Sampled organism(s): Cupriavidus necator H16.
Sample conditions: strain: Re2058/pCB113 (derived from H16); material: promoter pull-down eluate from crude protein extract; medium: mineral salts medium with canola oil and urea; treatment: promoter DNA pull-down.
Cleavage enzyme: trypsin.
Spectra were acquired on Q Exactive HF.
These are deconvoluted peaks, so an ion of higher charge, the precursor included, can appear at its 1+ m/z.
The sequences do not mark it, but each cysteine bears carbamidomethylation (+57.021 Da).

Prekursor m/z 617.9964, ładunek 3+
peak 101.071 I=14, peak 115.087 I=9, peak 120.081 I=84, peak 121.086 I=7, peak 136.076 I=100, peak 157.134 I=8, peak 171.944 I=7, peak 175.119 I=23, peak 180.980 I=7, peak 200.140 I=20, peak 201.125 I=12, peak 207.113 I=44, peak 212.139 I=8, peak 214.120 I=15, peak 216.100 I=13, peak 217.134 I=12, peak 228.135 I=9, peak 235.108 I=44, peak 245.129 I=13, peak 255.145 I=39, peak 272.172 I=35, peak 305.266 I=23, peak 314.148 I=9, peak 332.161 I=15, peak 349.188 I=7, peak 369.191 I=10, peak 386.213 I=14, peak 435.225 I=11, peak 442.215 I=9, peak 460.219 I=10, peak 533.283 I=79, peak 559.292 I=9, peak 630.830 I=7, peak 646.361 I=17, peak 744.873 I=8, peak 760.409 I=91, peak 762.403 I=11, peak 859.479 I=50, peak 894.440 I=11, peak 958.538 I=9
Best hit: YAISPFSQVVNIFNPR, probability 0.99
Elemental formula: C87H130N22O23
Theoretical neutral mass: 1850.9679 Da
Precursor error: -0.3 ppm
Intensity explained: 88%
Cleavages seen: 10 of 15
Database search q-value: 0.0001
Protein's organism: Cupriavidus necator
Assigned peaks:
175.119 y1
272.172 y2
386.213 y3
533.283 y4
646.361 y5
760.409 y6
859.479 y7
958.538 y8
235.108 b2
435.225 b4
894.440 b8
255.145 y2-NH3
369.191 y3-NH3
207.113 a2
200.140 int QV-CO
201.125 int IS
214.120 int VN
216.100 int SQ
217.134 int PF-CO
228.135 int QV
245.129 int PF
314.148 int SPF-H2O
332.161 int SPF
460.219 int PFSQ
559.292 int PFSQV
101.071 immonium Q
120.081 immonium F
136.076 immonium Y